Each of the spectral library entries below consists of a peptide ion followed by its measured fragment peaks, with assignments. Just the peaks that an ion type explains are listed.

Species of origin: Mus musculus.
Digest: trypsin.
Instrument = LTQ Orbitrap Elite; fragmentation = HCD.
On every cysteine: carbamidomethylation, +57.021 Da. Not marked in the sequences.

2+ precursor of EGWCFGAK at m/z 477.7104
120.081: 29 imm(F);
129.102: 39 y1-18;
130.086: 38 y1-17;
133.043: 28 imm(C(cam));
147.112: 55 y1;
159.077: 9 a2;
159.091: 100 imm(W);
169.061: 13 b2-18;
200.139: 13 y2-18;
218.149: 15 y2;
275.171: 59 y3;
355.141: 16 b3-18;
365.129: 24 CFG internal;
422.240: 54 y4;
436.167: 7 CFGA internal;
565.248: 7 y5-17;
582.270: 56 y5;
768.351: 7 y6
Estimated confidence: 99%

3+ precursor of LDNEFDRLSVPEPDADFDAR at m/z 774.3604
120.080: 9 imm(F);
175.118: 21 y1;
199.107: 30 PE-28 internal;
201.123: 14 a2;
213.087: 9 PD internal;
227.102: 24 PE internal;
229.118: 8 b2;
246.155: 69 y2;
399.150: 11 PDAD internal;
453.702: 26 y8^2;
508.252: 23 y4;
694.316: 38 y6;
809.344: 24 y7;
906.395: 100 y8;
1035.434: 10 y9;
1072.501: 23 b9-18;
1090.517: 31 b9;
1132.487: 41 y10;
1161.585: 44 a10;
1189.579: 35 b10
Estimated confidence: 99%

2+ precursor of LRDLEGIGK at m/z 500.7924
129.102: 70 y1-18;
130.086: 31 y1-17;
147.113: 53 y1;
186.124: 11 y2-18;
187.108: 9 y2-17;
204.134: 42 y2;
368.193: 14 b3-17;
374.239: 21 y4;
385.219: 8 b3;
470.311: 11 a4;
498.303: 23 b4;
599.351: 19 a5;
627.347: 100 b5;
797.456: 21 b7;
826.478: 21 a8;
854.473: 17 b8
Estimated confidence: 95%

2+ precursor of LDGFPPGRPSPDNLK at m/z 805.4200
120.080: 26 imm(F);
127.087: 8 PG-28 internal;
129.102: 36 y1-18;
130.086: 17 y1-17;
147.112: 35 y1;
155.081: 13 PG internal;
201.124: 16 a2;
229.118: 39 b2;
260.196: 13 y2;
268.130: 11 b3-18;
286.140: 71 b3;
374.239: 16 y3;
540.797: 10 y10^2;
580.309: 9 y11-18^2;
586.321: 17 y5;
589.320: 61 y11^2;
1063.552: 10 y10-17;
1080.580: 50 y10;
1159.626: 15 y11-18;
1160.613: 19 y11-17;
1177.632: 100 y11
Estimated confidence: 99%